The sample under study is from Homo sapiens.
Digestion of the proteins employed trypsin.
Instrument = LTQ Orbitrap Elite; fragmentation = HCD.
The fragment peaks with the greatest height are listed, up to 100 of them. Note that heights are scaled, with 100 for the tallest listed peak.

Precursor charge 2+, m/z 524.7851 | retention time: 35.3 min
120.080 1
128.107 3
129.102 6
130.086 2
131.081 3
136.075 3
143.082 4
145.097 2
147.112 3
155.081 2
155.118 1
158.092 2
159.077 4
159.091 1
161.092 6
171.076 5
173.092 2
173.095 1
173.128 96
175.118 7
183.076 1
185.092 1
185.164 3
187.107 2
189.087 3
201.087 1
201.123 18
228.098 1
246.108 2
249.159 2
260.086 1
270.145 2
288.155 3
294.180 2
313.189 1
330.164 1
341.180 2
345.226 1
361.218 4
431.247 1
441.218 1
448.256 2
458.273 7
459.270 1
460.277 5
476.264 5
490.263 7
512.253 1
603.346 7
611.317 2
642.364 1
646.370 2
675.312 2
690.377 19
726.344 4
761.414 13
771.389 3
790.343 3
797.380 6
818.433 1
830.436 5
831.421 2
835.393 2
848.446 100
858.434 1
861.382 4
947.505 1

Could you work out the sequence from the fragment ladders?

For the precursor at m/z 524.7851 in charge state 2+, the neutral mass is 1047.556 Da.

Start at 19.018 (water plus a proton) and follow the y series from the C-terminus:
y1 175.118: +156.100 = R
y3 361.218: +186.100 = perhaps S + V (order unknown)
y4 490.263: +129.045 = E
y5 603.346: +113.083 = L/I
y6 690.377: +87.031 = S
y7 761.414: +71.037 = A
y8 848.446: +87.032 = S
y9 947.505: +99.059 = V
From the last y ion to the intact peptide (MH+): 101.06 = T

Stepping through the b ions from the N-terminus, beginning from a proton (1.007):
b2 201.123: +200.116 = perhaps L/I + S, or T + V (order unknown)
b3 288.155: +87.032 = S

From these steps alone: TVSASLE[186.100 Da]R. Any L could be I.

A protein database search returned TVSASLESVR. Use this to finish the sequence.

186.100: SV, 186.100 by calculation
Its calculated mass is 1047.556 Da, and the precursor gives 1047.556.

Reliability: 99%
Assigned peaks:
y(1) 175.118
y(3) 361.218
y(4) 490.263
y(5) 603.346
y(6) 690.377
y(7) 761.414
y(8) 848.446
y(9) 947.505
b(2) 201.123
b(3) 288.155
y(1)-NH3 158.092
y(8)-H2O 830.436
y(8)-NH3 831.421
b(3)-H2O 270.145
b(4)-H2O 341.180
a(2) 173.128
int(SA-CO) 131.081
int(SA) 159.077
int(VS) 187.107
int(SAS-H2O) 228.098
int(SAS) 246.108
int(SLE) 330.164